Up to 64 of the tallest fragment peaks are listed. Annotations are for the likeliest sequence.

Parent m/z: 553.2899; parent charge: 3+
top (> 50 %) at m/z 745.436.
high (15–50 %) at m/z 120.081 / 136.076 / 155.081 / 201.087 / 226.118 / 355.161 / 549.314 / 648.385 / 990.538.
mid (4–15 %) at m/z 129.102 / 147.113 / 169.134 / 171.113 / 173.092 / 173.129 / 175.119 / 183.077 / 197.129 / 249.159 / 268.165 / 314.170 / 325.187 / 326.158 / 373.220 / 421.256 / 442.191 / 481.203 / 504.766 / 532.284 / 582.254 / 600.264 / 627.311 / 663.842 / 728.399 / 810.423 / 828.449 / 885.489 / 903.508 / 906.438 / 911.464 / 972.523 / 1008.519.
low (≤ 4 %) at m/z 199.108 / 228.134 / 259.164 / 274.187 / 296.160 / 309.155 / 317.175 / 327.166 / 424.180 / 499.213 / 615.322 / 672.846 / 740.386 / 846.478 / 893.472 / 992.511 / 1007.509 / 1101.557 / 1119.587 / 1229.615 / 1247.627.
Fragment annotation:
120.081 → F immonium
155.081 → int. PG
169.134 → int. PV-CO
171.113 → int. TP-CO
173.092 → a2
175.119 → y1
183.077 → b2-H2O
197.129 → int. PV
199.108 → int. TP
201.087 → b2
226.118 → int. PGA
228.134 → int. VQ
268.165 → int. IPG
274.187 → y2
296.160 → b3-H2O
314.170 → b3
325.187 → int. PVQ
355.161 → int. PGAE
373.220 → y6^2
421.256 → y3
442.191 → int. PGAES
499.213 → int. PGAESG
532.284 → y4-NH3
549.314 → y4
615.322 → y12-H2O^2
648.385 → y5
663.842 → y13-H2O^2
672.846 → y13^2
728.399 → y6-NH3
745.436 → y6
846.478 → y7
885.489 → y8-H2O
903.508 → y8
972.523 → y9-H2O
990.538 → y9
1101.557 → y10-H2O
1119.587 → y10
1229.615 → y12-H2O
1247.627 → y12
Matches:
  EAIPGAESGTPVQFVR (0.99)
Formula: C73H116N20O24; Calculated monoisotopic mass: 1656.8471 Da; Mass error: +0.4 ppm; Matched intensity: 75%; Cleavages seen: 13 of 15; From protein: Uncharacterized protein (SMACR_08229, A0A8S8ZHP3); Position in protein: 105-120; Observed mass: 1656.848 Da

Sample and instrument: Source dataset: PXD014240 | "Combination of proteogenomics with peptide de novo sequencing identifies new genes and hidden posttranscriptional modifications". Sample: Sordaria macrospora. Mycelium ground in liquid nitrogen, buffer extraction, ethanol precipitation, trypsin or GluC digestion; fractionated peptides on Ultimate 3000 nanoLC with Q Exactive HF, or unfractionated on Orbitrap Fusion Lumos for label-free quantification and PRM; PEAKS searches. The sample: strain: R19027 (wild type); genotype: wild type; genome: PRJNA391581; material: mycelium; time: 7 days; medium: BMM liquid medium; method: trypsin digestion, pH 8. Digestion of the proteins employed trypsin.